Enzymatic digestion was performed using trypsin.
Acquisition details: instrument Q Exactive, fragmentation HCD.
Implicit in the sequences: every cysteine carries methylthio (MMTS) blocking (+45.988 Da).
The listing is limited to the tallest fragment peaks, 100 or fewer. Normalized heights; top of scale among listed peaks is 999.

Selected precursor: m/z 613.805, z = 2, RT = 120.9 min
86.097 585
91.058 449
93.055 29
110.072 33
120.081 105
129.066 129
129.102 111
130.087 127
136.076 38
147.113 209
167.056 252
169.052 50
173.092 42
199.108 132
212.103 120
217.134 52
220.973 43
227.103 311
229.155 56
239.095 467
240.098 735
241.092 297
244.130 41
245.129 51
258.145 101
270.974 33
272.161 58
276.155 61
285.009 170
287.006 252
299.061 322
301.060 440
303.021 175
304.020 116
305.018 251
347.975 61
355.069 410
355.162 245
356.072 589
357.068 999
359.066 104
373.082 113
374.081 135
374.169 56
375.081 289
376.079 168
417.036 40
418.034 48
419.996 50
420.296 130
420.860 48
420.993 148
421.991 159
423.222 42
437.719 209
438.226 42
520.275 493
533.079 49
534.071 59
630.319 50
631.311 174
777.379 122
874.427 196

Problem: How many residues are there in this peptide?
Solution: Residues: 10.

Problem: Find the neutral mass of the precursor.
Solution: Take the m/z, subtract 1.00728, multiply what remains by 2, and you get 1225.595 Da.

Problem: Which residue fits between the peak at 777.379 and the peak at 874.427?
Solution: The step is 97.048; proline (P) has residue mass 97.053 and matches it.

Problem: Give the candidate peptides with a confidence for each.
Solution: [-17.0265]-QQLPEQPFEK
Chance of being right: 99%

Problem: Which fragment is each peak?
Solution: 240.098: b2, 86.097: imm. L/I, 520.275: y4, 355.162: int. PEQ, 147.113: y1, 437.719: y7++, 874.427: y7, 631.311: y5-NH3, 130.087: y1-NH3, 777.379: y6, 212.103: a2, 129.102: y1-H2O, 120.081: imm. F, 258.145: y2-H2O, 276.155: y2, 374.169: int. PFE, 630.319: y5-H2O, 423.222: y3

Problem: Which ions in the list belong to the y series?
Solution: y1, y2, y3, y4, y6 and y7.

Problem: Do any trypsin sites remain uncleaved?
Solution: The peptide contains none.